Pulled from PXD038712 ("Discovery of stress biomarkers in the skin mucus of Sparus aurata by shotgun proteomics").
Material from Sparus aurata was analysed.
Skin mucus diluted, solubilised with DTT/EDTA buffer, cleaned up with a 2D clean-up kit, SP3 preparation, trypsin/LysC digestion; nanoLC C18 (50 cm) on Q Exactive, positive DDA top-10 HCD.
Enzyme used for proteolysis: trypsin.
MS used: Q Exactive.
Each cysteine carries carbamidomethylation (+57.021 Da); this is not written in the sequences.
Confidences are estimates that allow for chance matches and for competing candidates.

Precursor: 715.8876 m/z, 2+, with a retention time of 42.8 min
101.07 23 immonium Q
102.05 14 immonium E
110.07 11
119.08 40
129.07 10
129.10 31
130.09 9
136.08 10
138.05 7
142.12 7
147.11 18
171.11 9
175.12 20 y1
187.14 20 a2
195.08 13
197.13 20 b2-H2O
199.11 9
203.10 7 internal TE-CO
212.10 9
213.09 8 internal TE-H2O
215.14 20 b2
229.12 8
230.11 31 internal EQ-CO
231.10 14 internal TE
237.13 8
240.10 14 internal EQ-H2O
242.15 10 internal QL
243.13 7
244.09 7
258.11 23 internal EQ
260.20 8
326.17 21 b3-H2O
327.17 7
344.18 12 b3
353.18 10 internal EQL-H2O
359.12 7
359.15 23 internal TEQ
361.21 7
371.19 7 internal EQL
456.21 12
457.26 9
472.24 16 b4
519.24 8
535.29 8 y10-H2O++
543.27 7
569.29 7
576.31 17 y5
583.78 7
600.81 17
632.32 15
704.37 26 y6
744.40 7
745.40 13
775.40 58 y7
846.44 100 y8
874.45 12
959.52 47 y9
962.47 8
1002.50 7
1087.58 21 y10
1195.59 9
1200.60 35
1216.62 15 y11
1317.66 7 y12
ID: ITEQLAAQNSSLR (confidence 0.90)
Mods: none | Monoisotopic mass: 1429.7525 Da | Mass error: +5.7 ppm | Intensity explained: 60% | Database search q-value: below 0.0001 | Protein: B-TFIID TATA-box binding protein associated factor 1 (BTAF1, A0A671V446) | Protein's organism: Sparus aurata